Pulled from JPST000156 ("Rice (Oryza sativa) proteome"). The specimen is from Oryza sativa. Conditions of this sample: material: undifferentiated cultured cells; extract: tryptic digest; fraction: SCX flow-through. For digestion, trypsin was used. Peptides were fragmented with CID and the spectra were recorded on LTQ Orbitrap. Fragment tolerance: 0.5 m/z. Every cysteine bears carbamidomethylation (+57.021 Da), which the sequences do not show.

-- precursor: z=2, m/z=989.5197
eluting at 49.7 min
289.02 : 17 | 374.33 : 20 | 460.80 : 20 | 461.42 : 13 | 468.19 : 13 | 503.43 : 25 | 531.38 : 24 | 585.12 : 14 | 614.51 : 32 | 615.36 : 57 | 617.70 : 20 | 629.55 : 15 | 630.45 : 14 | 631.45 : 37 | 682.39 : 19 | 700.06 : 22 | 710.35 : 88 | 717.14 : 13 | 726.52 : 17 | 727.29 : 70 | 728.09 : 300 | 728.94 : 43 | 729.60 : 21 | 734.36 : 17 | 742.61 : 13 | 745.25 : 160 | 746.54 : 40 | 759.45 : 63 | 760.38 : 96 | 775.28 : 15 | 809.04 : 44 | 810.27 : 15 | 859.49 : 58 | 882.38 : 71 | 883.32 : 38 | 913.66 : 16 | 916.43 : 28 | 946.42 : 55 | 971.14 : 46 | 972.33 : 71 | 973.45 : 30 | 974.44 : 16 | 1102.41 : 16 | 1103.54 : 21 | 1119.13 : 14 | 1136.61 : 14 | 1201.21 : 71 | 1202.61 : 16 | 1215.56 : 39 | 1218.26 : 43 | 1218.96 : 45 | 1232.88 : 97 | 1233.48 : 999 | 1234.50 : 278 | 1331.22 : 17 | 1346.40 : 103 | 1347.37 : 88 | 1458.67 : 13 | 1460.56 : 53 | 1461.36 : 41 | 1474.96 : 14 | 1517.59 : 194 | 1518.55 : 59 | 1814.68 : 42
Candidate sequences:
1. TLFVGNLPYNVEQEQVK (99%)
Modified residues: none | Chemical formula: C90H140N22O28 | Calculated monoisotopic mass: 1977.0207 Da | Mass error: +2.1 ppm | Explained intensity: 71% | Cleavages seen: 9 of 16 | Residues the ladder does not order: T1-L2, P8-N10, E12-E14, Q15-K17
Peak assignments: [(374.33, "y3"), (615.36, "b6-NH3"), (727.29, "b7-H2O"), (728.09, "b7-NH3"), (728.94, "b7-NH3 13C"), (745.25, "b7"), (759.45, "y13^2"), (760.38, "y6"), (809.04, "y14^2"), (859.49, "y7"), (882.38, "y15^2"), (1215.56, "y10-H2O"), (1218.26, "b11"), (1233.48, "y10"), (1234.50, "y10 13C"), (1346.40, "y11"), (1347.37, "y11 13C"), (1460.56, "y12"), (1517.59, "y13"), (1518.55, "y13 13C"), (1814.68, "b16-NH3")]